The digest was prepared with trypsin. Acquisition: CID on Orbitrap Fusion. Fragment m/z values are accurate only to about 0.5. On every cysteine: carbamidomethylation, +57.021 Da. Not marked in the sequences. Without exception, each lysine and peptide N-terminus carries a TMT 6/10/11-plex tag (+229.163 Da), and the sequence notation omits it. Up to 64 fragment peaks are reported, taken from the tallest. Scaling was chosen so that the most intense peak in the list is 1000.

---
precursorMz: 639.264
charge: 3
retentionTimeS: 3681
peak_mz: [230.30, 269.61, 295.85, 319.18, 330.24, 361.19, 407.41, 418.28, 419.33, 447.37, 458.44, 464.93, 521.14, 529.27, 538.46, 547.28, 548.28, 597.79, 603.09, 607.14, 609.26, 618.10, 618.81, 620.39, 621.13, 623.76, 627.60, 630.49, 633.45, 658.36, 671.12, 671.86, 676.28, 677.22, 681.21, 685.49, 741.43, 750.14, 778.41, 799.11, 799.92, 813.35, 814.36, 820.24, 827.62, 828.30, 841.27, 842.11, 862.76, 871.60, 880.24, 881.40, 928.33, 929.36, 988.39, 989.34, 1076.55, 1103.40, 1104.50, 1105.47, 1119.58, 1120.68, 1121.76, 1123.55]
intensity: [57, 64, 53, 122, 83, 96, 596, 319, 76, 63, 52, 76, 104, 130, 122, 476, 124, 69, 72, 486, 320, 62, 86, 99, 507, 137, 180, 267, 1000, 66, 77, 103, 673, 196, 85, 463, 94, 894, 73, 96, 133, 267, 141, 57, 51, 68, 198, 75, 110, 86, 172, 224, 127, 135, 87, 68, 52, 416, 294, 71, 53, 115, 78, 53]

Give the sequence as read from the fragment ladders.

The 3+ precursor at m/z 639.264 corresponds to a neutral mass of 1914.770 Da.

The y series is read from the C-terminus and starts from water plus a proton (19.018):
y ion 319.18: +300.16 = perhaps H + Y, or N + W (order unknown)
y ion 418.28: +99.10 = V
y ion 547.28: +129.00 = E
y ion 676.28: +129.00 = E
y ion 813.35: +137.07 = H
y ion 928.33: +114.98 = D
Difference between MH+ and the last y ion: 987.45 = residues left unassigned

With a proton (1.007) as the starting point, the b ladder from the N-terminus reads:
b1 361.19: +360.18 = M with the terminal +229.16
b2 521.14: +159.95 = C(+57.02)
b3 681.21: +160.07 = C(+57.02)
b4 841.27: +160.06 = C(+57.02)
b5 988.39: +147.12 = F
b6 1103.40: +115.01 = D

So far the sequence reads MCCCFDHEEV[300.16], with masses in place of the unread parts.

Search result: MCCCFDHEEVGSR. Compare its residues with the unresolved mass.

Gap 300.16 -> GSR (300.155)
Its calculated mass is 1914.768 Da, and the precursor gives 1914.770.

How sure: very high, 99%
Peak annotations: y3 at 319.18; b1 at 361.19; y7^2 at 407.41; y4 at 418.28; y4 isotope at 419.33; y8^2 at 464.93; b2 at 521.14; y5-18 or y9-18^2 at 529.27; y9^2 at 538.46; y5 at 547.28; y5 isotope at 548.28; y10-18^2 at 609.26; y10^2 at 618.10; b7^2 at 621.13; prec-18^3 at 633.45; y6-18 at 658.36; y6 at 676.28; y6 isotope at 677.22; b3 at 681.21; b8^2 at 685.49; b9^2 at 750.14; y12^2 at 778.41; b10^2 at 799.11; y7 at 813.35; y7 isotope at 814.36; b11^2 at 828.30; b4 at 841.27; b4 isotope at 842.11; b12^2 at 871.60; y8 at 928.33; b5 at 988.39; b5 isotope at 989.34; b6 at 1103.40; b6 isotope at 1104.50